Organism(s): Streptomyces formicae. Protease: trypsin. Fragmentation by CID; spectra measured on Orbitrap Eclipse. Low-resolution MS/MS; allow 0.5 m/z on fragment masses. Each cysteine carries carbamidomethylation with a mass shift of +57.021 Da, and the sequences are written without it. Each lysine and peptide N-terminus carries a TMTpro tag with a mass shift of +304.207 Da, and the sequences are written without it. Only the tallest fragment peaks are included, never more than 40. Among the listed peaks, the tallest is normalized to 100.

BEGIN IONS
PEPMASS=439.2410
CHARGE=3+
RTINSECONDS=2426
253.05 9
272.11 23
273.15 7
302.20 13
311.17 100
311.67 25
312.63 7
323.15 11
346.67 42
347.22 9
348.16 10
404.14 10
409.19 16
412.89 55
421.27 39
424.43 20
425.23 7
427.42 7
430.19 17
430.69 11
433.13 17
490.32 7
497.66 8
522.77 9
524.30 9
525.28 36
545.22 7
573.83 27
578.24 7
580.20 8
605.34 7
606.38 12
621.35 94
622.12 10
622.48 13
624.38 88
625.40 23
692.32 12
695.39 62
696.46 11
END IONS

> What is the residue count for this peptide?
Number of residues: 9.

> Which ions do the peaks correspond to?
272.11 (y2); 409.19 (y3); 524.30 (y4); 621.35 (y5); 311.17 (y5^2); 692.32 (y6); 346.67 (y6^2); 525.28 (b2); 624.38 (b3); 695.39 (b4); 348.16 (b4^2); 522.77 (b7^2); 606.38 (b3-H2O); 625.40 (b3 13C); 696.46 (b4 13C)

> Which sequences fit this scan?
YGVAPDHPR
Match probability: 0.99